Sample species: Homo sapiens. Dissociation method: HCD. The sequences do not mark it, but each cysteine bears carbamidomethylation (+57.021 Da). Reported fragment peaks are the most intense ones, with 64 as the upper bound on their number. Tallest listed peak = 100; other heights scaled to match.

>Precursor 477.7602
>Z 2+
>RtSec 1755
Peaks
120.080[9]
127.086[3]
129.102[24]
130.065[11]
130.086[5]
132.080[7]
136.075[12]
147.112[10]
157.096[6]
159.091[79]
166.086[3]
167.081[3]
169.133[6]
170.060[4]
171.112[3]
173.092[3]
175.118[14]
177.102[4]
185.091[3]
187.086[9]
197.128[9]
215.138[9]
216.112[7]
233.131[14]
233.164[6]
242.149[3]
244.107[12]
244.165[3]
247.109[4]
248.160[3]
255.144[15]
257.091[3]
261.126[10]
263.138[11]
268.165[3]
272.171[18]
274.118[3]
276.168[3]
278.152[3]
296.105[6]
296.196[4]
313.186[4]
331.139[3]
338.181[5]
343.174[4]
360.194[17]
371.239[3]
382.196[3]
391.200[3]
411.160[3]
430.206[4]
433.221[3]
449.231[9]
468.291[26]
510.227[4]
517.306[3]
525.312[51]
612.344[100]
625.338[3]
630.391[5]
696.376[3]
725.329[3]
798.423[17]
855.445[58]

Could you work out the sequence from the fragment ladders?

The 2+ precursor ion, m/z 477.7602, has neutral mass 953.506 Da.

From the C-terminus, the y series, with water plus one proton (19.018) as its origin:
y1 175.118: +156.100 = R
y2 272.171: +97.053 = P
y3 371.239: +99.068 = V
y4 468.291: +97.052 = P
y5 525.312: +57.021 = G
y6 612.344: +87.032 = S
y7 798.423: +186.079 = W
y8 855.445: +57.022 = G
Between the last y ion and the whole peptide (MH+): 99.07 = V

b fragments, read from the N-terminus, starting with one proton (1.007):
b 157.096: +156.089 = tentatively R, or G + V, order unknown
b 343.174: +186.078 = W
b 430.206: +87.032 = S

The match is VGWSGPVPR (calculated mass 953.508 Da).

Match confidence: 99%
Interpreted peaks:
y1: 175.118
y2: 272.171
y3: 371.239
y4: 468.291
y5: 525.312
y6: 612.344
y7: 798.423
y8: 855.445
b2: 157.096
b3: 343.174
b4: 430.206
y2-NH3: 255.144
y7-NH3^2: 391.200
a2: 129.102
internal PV-CO: 169.133
internal PV: 197.128
internal GW-CO: 216.112
internal GW: 244.107
internal WS: 274.118
internal GWS: 331.139
W immonium: 159.091